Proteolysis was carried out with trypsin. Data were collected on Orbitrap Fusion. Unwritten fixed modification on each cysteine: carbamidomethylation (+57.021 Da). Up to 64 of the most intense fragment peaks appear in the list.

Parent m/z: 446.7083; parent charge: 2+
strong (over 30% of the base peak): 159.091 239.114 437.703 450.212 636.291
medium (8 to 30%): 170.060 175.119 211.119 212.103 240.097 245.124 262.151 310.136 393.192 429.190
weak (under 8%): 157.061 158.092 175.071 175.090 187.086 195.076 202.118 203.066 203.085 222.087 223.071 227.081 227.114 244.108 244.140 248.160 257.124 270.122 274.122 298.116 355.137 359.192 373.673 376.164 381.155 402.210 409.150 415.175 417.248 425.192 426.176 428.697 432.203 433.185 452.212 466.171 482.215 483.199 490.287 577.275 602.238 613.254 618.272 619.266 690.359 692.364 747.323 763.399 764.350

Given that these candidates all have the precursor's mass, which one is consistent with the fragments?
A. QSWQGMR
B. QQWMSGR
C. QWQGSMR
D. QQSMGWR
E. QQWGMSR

E.

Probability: 0.99
Peak assignments: 636.291 -> y5 | 450.212 -> y4 | 159.091 -> immonium W | 437.703 -> p-18^2+ | 239.114 -> b2-18 | 262.151 -> y2 | 175.119 -> y1 | 240.097 -> b2-17 | 310.136 -> y5-17^2+ | 245.124 -> y2-17 | 393.192 -> y3 | 747.323 -> y6-17 | 158.092 -> y1-17 | 619.266 -> y5-17 | 244.108 -> internal WG | 257.124 -> b2 | 483.199 -> b4-17 | 764.350 -> y6 | 433.185 -> y4-17 | 373.673 -> y6-18^2+ | 426.176 -> b3-17 | 432.203 -> y4-18 | 482.215 -> b4-18 | 376.164 -> y3-17 | 613.254 -> b5-18 | 425.192 -> b3-18 | 244.140 -> y2-18